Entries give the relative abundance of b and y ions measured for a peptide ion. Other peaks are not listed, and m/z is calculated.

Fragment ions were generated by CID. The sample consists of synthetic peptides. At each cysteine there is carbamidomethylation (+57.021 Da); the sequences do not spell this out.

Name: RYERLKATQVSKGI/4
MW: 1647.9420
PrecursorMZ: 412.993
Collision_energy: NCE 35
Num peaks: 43
132.102 17 y1
159.113 1 y3²⁺
189.123 40 y2
202.443 4 b4³⁺
202.629 4 y4²⁺
225.111 2 b3²⁺
240.138 2 b5³⁺
252.163 32 y5²⁺
303.161 41 b4²⁺
306.515 7 b7³⁺
311.191 10 y9³⁺
316.192 25 y6²⁺
317.218 47 y3
320.172 76 b2
340.198 85 b8³⁺
348.885 15 y10³⁺
359.703 56 b5²⁺
366.716 21 y7²⁺
382.884 62 b9³⁺
400.919 254 y11³⁺
404.250 999 y4
415.907 10 b10³⁺
423.751 64 b6²⁺
449.214 46 b3
459.269 45 b7²⁺
466.282 16 y9²⁺
487.616 175 b12³⁺
498.288 33 y13³⁺
503.319 350 y5
509.793 94 b8²⁺
522.824 18 y10²⁺
573.823 256 b9²⁺
600.875 14 y11²⁺
623.357 65 b10²⁺
631.377 22 y6
666.873 70 b11²⁺
718.399 1 b5
730.920 2 b12²⁺
732.425 2 y7
803.462 2 y8
846.494 1 b6
917.532 1 b7
931.557 1 y9

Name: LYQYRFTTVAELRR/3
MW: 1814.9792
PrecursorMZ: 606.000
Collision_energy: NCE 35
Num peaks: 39
175.119 88 y1
222.656 164 y3²⁺
277.155 58 b2
287.177 19 y4²⁺
322.696 46 y5²⁺
331.220 24 y2
362.692 7 b5²⁺
372.230 70 y6²⁺
405.213 35 b3
422.754 51 y7²⁺
436.227 9 b6²⁺
444.304 94 y3
473.277 50 y8²⁺
537.274 24 b8²⁺
546.812 129 y9²⁺
568.277 240 b4
573.347 117 y4
586.809 52 b9²⁺
622.327 6 b10²⁺
624.862 24 y10²⁺
644.384 186 y5
706.394 102 y11²⁺
724.378 55 b5
743.390 67 b12²⁺
743.452 67 y6
770.423 245 y12²⁺
821.441 999 b13²⁺
844.500 86 y7
851.955 130 y13²⁺
871.446 31 b6
945.548 7 y8
972.494 35 b7
1073.542 101 b8
1092.616 2 y9
1172.610 40 b9
1243.647 26 b10
1372.690 113 b11
1485.774 12 b12
1539.839 1 y12

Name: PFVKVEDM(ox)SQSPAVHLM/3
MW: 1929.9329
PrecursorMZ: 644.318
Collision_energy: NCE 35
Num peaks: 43
245.128 142 b2
250.138 7 y4²⁺
263.142 85 y2
286.184 29 b5²⁺
334.183 154 y6²⁺
344.197 134 b3
377.699 110 y7²⁺
400.201 159 y3
408.219 45 b7²⁺
441.729 51 y8²⁺
472.292 228 b4
481.736 63 b8²⁺
485.245 65 y9²⁺
499.270 87 y4
525.252 155 b9²⁺
558.762 99 y10²⁺
570.307 216 y5
571.360 186 b5
589.282 616 b10²⁺
616.276 417 y11²⁺
632.798 999 b11²⁺
667.360 750 y6
680.797 30 y12²⁺
681.324 27 b12²⁺
700.403 100 b6
716.842 74 b13²⁺
730.331 309 y13²⁺
754.392 632 y7
766.377 92 b14²⁺
815.430 215 b7
843.913 429 y15²⁺
882.450 86 y8
891.448 89 b16²⁺
917.447 206 y16²⁺
962.465 176 b8
969.482 87 y9
1049.497 61 b9
1116.518 25 y10
1177.556 35 b10
1231.545 4 y11
1264.588 37 b11
1361.641 4 b12
1459.656 2 y13

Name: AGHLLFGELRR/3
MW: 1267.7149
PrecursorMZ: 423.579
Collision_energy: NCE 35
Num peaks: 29
129.066 15 b2
166.114 5 y2²⁺
175.119 74 y1
190.108 2 b4²⁺
222.656 450 y3²⁺
266.125 238 b3
287.177 14 y4²⁺
315.688 30 y5²⁺
320.184 6 b6²⁺
331.220 13 y2
379.209 129 b4
389.222 424 y6²⁺
413.216 24 b8²⁺
444.304 21 y3
445.764 721 y7²⁺
469.758 10 b9²⁺
492.293 75 b5
502.306 999 y8²⁺
547.809 53 b10²⁺
570.835 286 y9²⁺
573.347 6 y4
599.346 118 y10²⁺
630.368 12 y5
639.361 21 b6
696.383 10 b7
777.437 28 y6
825.425 67 b8
890.521 1 y7
938.509 2 b9

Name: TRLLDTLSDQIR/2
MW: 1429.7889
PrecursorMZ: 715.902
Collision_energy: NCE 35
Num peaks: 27
258.156 29 b2
288.203 36 y2
366.206 4 y6²⁺
371.240 21 b3
407.245 5 b7²⁺
416.262 462 y3
484.324 45 b4
508.275 14 b9²⁺
530.785 6 y9²⁺
531.289 37 y4
572.304 15 b10²⁺
587.327 12 y10²⁺
599.351 993 b5
618.321 84 y5
628.846 6 b11²⁺
665.378 24 y11²⁺
700.399 60 b6
731.405 66 y6
813.483 52 b7
832.452 999 y7
900.515 18 b8
947.479 133 y8
1015.542 557 b9
1060.563 55 y9
1143.600 124 b10
1173.647 118 y10
1256.684 98 b11

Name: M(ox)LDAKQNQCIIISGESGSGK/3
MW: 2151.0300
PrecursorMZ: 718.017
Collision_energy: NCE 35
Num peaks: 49
204.134 5 y2
218.114 1 y5²⁺
261.127 38 b2
288.147 69 b5²⁺
291.166 16 y3
311.146 17 y7²⁺
348.188 53 y4
352.176 14 b6²⁺
376.154 39 b3
409.197 13 b7²⁺
411.204 13 y9²⁺
435.220 105 y5
447.191 89 b4
467.746 19 y10²⁺
473.227 90 b8²⁺
524.288 22 y11²⁺
553.242 303 b9²⁺
564.262 265 y6
575.286 56 b5
604.303 73 y12²⁺
609.784 634 b10²⁺
621.284 712 y7
666.326 999 b11²⁺
668.332 66 y13²⁺
703.344 93 b6
708.316 836 y8
722.868 25 b12²⁺
725.354 13 y14²⁺
766.384 510 b13²⁺
789.383 52 y15²⁺
794.895 35 b14²⁺
817.387 33 b7
821.400 705 y9
853.431 58 y16²⁺
859.416 162 b15²⁺
888.949 36 y17²⁺
902.932 69 b16²⁺
931.443 59 b17²⁺
934.484 554 y10
945.446 63 b8
946.463 250 y18²⁺
974.959 57 b18²⁺
1003.470 28 b19²⁺
1047.568 107 y11
1105.476 31 b9
1207.599 53 y12
1218.561 44 b10
1331.645 33 b11
1577.759 1 y15

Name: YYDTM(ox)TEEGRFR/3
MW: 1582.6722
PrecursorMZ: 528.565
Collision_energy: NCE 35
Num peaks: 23
175.119 2 y1
268.159 7 y4²⁺
322.187 1 y2
327.134 67 b2
332.680 8 y5²⁺
397.201 4 y6²⁺
442.161 18 b3
447.725 14 y7²⁺
478.288 1 y3
521.243 14 y8²⁺
535.310 1 y4
543.209 3 b4
571.767 94 y9²⁺
629.280 999 y10²⁺
631.753 2 b10²⁺
664.353 1 y5
690.244 2 b5
705.288 1 b11²⁺
710.812 213 y11²⁺
791.292 1 b6
793.395 1 y6
920.334 2 b7
1049.377 1 b8

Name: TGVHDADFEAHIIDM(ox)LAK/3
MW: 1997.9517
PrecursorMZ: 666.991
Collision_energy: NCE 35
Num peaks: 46
218.150 28 y2
258.145 21 b3
291.138 4 b6²⁺
297.152 1 y5²⁺
331.234 23 y3
395.204 188 b4
410.236 8 y7²⁺
422.185 18 b8²⁺
478.269 663 y4
478.765 663 y8²⁺
486.707 43 b9²⁺
510.231 145 b5
514.284 387 y9²⁺
522.225 26 b10²⁺
578.805 56 y10²⁺
590.755 826 b11²⁺
593.296 301 y5
647.297 876 b12²⁺
652.339 544 y11²⁺
696.295 608 b7
703.839 107 b13²⁺
706.380 992 y6
709.853 106 y12²⁺
745.371 379 y13²⁺
761.352 981 b14²⁺
819.464 743 y7
834.870 480 b15²⁺
843.363 97 b8
871.414 999 y15²⁺
891.412 269 b16²⁺
920.949 64 y16²⁺
926.930 420 b17²⁺
949.459 21 y17²⁺
956.523 160 y8
972.406 460 b9
1027.560 65 y9
1043.443 536 b10
1156.603 15 y10
1180.502 22 b11
1293.586 14 b12
1303.672 13 y11
1406.670 8 b13
1418.698 3 y12
1489.736 8 y13
1521.697 3 b14
1604.762 2 y14

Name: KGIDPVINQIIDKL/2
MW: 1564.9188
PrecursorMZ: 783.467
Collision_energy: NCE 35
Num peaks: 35
260.197 58 y2
299.208 31 b3
362.224 4 b7²⁺
375.224 74 y3
414.235 526 b4
419.245 7 b8²⁺
422.250 2 y7²⁺
483.274 45 b9²⁺
488.308 61 y4
511.287 6 b5
528.327 2 y9²⁺
576.853 26 y10²⁺
596.358 19 b11²⁺
601.392 33 y5
610.356 67 b6
634.366 48 y11²⁺
653.872 36 b12²⁺
690.909 3 y12²⁺
717.919 128 b13²⁺
719.419 32 y13²⁺
723.440 150 b7
729.451 21 y6
837.483 29 b8
843.493 91 y7
956.578 58 y8
965.541 111 b9
1055.646 11 y9
1078.625 242 b10
1152.699 999 y10
1191.710 412 b11
1267.726 56 y11
1306.737 315 b12
1380.810 10 y12
1434.832 1 b13
1437.831 62 y13

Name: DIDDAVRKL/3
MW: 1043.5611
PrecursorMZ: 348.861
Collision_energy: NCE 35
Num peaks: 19
130.602 1 y2²⁺
132.102 5 y1
208.653 3 y3²⁺
229.118 107 b2
258.187 6 y4²⁺
260.197 2 y2
344.145 1 b3
351.219 25 y6²⁺
408.732 999 y7²⁺
416.298 5 y3
457.241 8 b8²⁺
459.172 4 b4
465.274 21 y8²⁺
515.366 5 y4
530.209 1 b5
586.404 4 y5
629.278 1 b6
701.430 1 y6
785.379 1 b7